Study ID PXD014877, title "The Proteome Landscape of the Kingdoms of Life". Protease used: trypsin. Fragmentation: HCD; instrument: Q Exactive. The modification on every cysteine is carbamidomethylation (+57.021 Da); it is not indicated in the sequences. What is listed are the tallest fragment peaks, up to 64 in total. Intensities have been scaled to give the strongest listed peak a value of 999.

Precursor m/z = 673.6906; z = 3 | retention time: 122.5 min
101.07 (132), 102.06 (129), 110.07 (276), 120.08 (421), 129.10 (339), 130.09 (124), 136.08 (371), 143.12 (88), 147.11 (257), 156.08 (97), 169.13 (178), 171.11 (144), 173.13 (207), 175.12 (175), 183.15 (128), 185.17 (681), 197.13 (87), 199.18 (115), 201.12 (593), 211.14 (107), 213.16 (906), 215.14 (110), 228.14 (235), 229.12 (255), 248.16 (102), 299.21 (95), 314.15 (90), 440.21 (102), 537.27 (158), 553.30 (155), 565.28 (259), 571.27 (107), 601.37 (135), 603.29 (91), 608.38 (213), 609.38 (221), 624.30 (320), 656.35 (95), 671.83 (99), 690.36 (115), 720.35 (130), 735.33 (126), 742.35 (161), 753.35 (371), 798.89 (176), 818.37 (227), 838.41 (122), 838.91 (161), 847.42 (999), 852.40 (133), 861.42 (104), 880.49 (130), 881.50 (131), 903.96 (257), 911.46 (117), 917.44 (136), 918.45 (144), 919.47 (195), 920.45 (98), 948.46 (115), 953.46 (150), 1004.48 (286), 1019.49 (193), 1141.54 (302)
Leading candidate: LVIPLDNIHSVSQQNEGR - very strong
Mods: none; Molecular formula: C86H143N27O29; Calculated mass: 2018.0545 Da; Precursor error: -2.2 ppm; Bond coverage: 9 of 17; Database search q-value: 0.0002; Species: Gallus gallus; Precursor neutral mass: 2018.050 Da; Residues the ladder does not order: L1-V2, D6-I8, S12-G17
Identified fragments: imm. Q = 101.07; imm. E = 102.06; imm. H = 110.07; y1 = 175.12; a2 = 185.17; b2 = 213.16; internal PLDN = 440.21; internal PLDNI = 553.30; y15^3 = 565.28; y10^2 = 571.27; internal PLDNIH = 690.36; y13^2 = 742.35; y14^2 = 798.89; y7 = 818.37; y15-H2O^2 = 838.41; y15-NH3^2 = 838.91; y15^2 = 847.42; y16^2 = 903.96; y8 = 917.44; y8 13C = 918.45; y9 = 1004.48; y10 = 1141.54